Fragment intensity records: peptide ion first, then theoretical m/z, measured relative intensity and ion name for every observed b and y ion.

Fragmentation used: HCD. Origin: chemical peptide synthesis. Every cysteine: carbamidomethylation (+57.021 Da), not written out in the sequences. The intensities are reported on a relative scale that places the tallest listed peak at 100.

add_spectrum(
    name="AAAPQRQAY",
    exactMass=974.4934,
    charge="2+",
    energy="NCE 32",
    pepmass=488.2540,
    mz=[143.081, 182.081, 214.119, 253.118, 381.698, 417.217, 537.278, 595.331, 665.337, 723.390, 762.389, 794.427, 833.426, 904.464],
    I=[51, 13, 10, 4, 86, 7, 12, 2, 22, 4, 100, 4, 23, 4],
    ann=["b2", "y1", "b3", "y2", "y6^2", "y7^2", "y4", "b6", "y5", "b7", "y6", "b8", "y7", "y8"]
)

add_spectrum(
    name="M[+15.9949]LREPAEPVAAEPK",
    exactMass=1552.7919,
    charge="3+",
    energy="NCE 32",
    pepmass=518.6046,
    mz=[147.113, 244.166, 258.145, 261.127, 273.639, 307.679, 322.165, 356.205, 357.684, 373.208, 417.228, 420.727, 422.205, 444.245, 470.731, 504.772, 515.282, 520.266, 546.270, 555.784, 569.293, 591.303, 614.351, 643.323, 647.344, 703.886, 711.404, 714.360, 840.446, 843.403, 911.483, 1008.536, 1039.524],
    I=[4, 75, 1, 1, 8, 1, 36, 100, 21, 6, 4, 1, 17, 15, 10, 1, 80, 1, 32, 1, 1, 1, 34, 3, 2, 1, 89, 66, 5, 76, 1, 1, 1],
    ann=["y1", "y2", "y5^2", "b2", "b4^2", "y6^2", "b5^2", "y7^2", "b6^2", "y3", "b3", "y8^2", "b7^2", "y4", "b8^2", "y10^2", "y5", "b9^2", "b4", "b10^2", "y11^2", "b11^2", "y6", "b5", "y12^2", "y13^2", "y7", "b6", "y8", "b7", "y9", "y10", "b9"]
)

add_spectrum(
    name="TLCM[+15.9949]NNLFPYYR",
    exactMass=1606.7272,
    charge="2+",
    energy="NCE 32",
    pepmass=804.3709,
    mz=[175.119, 215.139, 338.182, 375.170, 501.246, 598.298, 697.305, 745.367, 858.451, 863.375, 972.494, 1086.537, 1233.572, 1393.603],
    I=[10, 7, 8, 5, 4, 100, 2, 39, 15, 1, 14, 20, 6, 6],
    ann=["y1", "b2", "y2", "b3", "y3", "y4", "y10^2", "y5", "y6", "b7", "y7", "y8", "y9", "y10"]
)

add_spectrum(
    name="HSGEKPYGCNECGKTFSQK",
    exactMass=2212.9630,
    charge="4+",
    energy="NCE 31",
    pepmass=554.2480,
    mz=[147.113, 225.098, 275.171, 318.659, 362.203, 398.222, 400.189, 400.190, 411.162, 478.237, 509.272, 539.257, 542.758, 559.245, 565.738, 610.320, 618.263, 630.259, 647.274, 663.965, 679.795, 689.960, 692.975, 708.306, 738.785, 789.837, 795.436, 838.364],
    I=[81, 44, 9, 21, 21, 9, 38, 38, 29, 35, 27, 49, 11, 93, 14, 64, 14, 43, 16, 38, 15, 37, 100, 64, 16, 44, 18, 72],
    ann=["y1", "b2", "y2", "b6^2", "y3", "y7^2", "y10^3", "b7^2", "b4", "y8^2", "y4", "b5", "y9^2", "y14^3", "b10^2", "y5", "b16^3", "b11^2", "b17^3", "y17^3", "y11^2", "b18^3", "y18^3", "y12^2", "b13^2", "y13^2", "y7", "y14^2"]
)

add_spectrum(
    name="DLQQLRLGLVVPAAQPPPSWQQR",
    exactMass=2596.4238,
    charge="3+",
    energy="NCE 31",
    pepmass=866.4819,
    mz=[175.119, 229.118, 303.178, 357.177, 401.204, 431.236, 449.730, 462.767, 485.235, 498.257, 519.309, 562.286, 568.843, 598.320, 618.377, 666.904, 681.849, 702.422, 704.347, 731.383, 737.941, 754.421, 801.400, 801.970, 850.496, 898.453, 924.526, 995.506, 1037.610, 1123.564, 1136.679, 1194.601, 1235.747, 1265.639, 1362.691, 1403.837, 1461.760, 1474.874, 1602.933],
    I=[3, 2, 1, 2, 8, 2, 37, 5, 1, 71, 11, 1, 11, 1, 3, 2, 7, 1, 2, 1, 1, 3, 15, 1, 2, 23, 4, 100, 12, 7, 19, 3, 47, 2, 14, 1, 1, 5, 12],
    ann=["y1", "b2", "y2", "b3", "y6^2", "y3", "y7^2", "b8^2", "b4", "y8^2", "b9^2", "y9^2", "b10^2", "b5", "b11^2", "b12^2", "y12^2", "b13^2", "y5", "y13^2", "b14^2", "b6", "y6", "b15^2", "b16^2", "y7", "b8", "y8", "b9", "y9", "b10", "y10", "b11", "y11", "y12", "b13", "y13", "b14", "b15"]
)

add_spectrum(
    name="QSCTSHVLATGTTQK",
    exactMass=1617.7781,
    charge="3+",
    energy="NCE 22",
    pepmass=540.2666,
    mz=[147.113, 216.098, 267.648, 275.171, 318.172, 351.137, 353.690, 400.671, 410.232, 457.213, 459.766, 477.267, 492.732, 543.256, 571.812, 622.336, 635.336, 701.267, 702.351, 706.373, 745.867, 800.336, 819.457, 918.525],
    I=[6, 10, 2, 2, 27, 14, 9, 38, 3, 19, 6, 9, 14, 7, 34, 46, 71, 8, 44, 100, 29, 2, 54, 9],
    ann=["y1", "b2", "y5^2", "y2", "y6^2", "b6^2", "y7^2", "b7^2", "y8^2", "b8^2", "y9^2", "y4", "b9^2", "b10^2", "y11^2", "y12^2", "y6", "b6", "y13^2", "y7", "y14^2", "b7", "y8", "y9"]
)

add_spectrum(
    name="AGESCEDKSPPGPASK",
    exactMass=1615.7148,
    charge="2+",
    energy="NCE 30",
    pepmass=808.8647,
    mz=[129.066, 147.113, 234.145, 258.108, 345.140, 402.235, 459.256, 505.171, 556.309, 634.214, 636.798, 653.362, 680.314, 735.812, 740.394, 744.835, 749.241, 773.346, 868.489, 877.336, 964.368, 983.516, 1061.420, 1112.558, 1215.495, 1272.589, 1359.621, 1383.584],
    I=[4, 5, 20, 11, 4, 20, 11, 8, 29, 6, 10, 100, 34, 5, 29, 11, 21, 16, 17, 13, 47, 15, 7, 15, 9, 8, 7, 7],
    ann=["b2", "y1", "y2", "b3", "b4", "y4", "y5", "b5", "y6", "b6", "y12^2", "y7", "y13^2", "b15^2", "y8", "y14^2", "b7", "y15^2", "y9", "b8", "b9", "y10", "b10", "y11", "b12", "y12", "y13", "b14"]
)